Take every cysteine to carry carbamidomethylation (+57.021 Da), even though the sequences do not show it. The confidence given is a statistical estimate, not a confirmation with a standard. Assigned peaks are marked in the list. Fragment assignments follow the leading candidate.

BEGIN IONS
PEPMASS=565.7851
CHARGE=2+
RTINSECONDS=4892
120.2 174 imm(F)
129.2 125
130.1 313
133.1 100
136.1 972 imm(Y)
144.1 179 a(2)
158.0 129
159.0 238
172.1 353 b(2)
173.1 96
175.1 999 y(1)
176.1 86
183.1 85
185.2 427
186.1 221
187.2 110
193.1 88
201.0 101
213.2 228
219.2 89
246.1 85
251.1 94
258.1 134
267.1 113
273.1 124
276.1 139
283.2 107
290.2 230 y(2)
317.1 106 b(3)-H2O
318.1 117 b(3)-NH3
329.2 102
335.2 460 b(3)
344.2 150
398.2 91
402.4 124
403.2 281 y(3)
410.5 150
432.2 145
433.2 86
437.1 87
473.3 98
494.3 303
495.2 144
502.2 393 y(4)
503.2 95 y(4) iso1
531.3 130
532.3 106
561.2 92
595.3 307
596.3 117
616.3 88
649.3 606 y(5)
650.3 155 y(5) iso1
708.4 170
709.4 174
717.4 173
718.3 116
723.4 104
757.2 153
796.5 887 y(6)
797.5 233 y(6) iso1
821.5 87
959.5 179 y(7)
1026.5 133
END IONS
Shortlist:
* NGYFFVLDR (confidence 0.99)
Modified residues: none; Chemical formula: C54H75N13O14; Calculated mass: 1129.5556 Da; Precursor error: +0.0 ppm; Bond coverage: 7 of 8

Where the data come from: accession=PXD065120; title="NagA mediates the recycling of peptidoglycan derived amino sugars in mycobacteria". Organism of origin: Mycolicibacterium smegmatis. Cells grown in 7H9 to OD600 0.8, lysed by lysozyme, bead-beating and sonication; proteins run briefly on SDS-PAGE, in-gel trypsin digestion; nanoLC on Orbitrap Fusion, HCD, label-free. The sample: material: whole cells; medium: Middlebrook 7H9; time: mid-exponential phase (OD600 0.8); genotype: nagA deletion mutant. The proteins were cleaved with trypsin. The mass spectrometer was Orbitrap Fusion. Expect fragment mass errors of up to 0.5 m/z.